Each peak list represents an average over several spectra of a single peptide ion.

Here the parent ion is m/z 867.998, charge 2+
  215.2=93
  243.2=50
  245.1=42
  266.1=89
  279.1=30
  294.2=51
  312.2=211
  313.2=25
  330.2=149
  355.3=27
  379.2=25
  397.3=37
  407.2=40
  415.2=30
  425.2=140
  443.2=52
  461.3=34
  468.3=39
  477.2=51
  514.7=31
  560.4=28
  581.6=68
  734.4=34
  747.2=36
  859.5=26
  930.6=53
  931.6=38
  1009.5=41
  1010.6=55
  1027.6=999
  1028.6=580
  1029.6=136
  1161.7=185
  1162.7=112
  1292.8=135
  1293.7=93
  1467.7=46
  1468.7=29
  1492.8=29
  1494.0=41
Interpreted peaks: 560.4 -> y5 | 930.6 -> y9 | 1027.6 -> y10 | 514.7 -> y10++ | 1492.8 -> y14 | 747.2 -> y14++ | 243.2 -> b2 | 330.2 -> b3 | 245.1 -> y2-NH3 | 1009.5 -> y10-H2O | 1010.6 -> y10-NH3 | 312.2 -> b3-H2O | 215.2 -> a2 | 1028.6 -> y10 iso1
First choice: EISL(+6.02)MKPGSLLINASR
Estimated probability: 90%
Mods: a heavy SILAC label on L4 | Theoretical neutral mass: 1733.9805 Da | Intensity explained: 60% | Source protein: D-3-phosphoglycerate dehydrogenase (serA, P0A9T0) | Position in protein: 225-240 | Species: Escherichia coli | Residues the ladder does not order: E1-I2, L4-K6, G8-L11, I12-R16

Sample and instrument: This one is from Escherichia coli. Precursor fragmentation: HCD. MS2 resolution: low (0.5 m/z tolerance).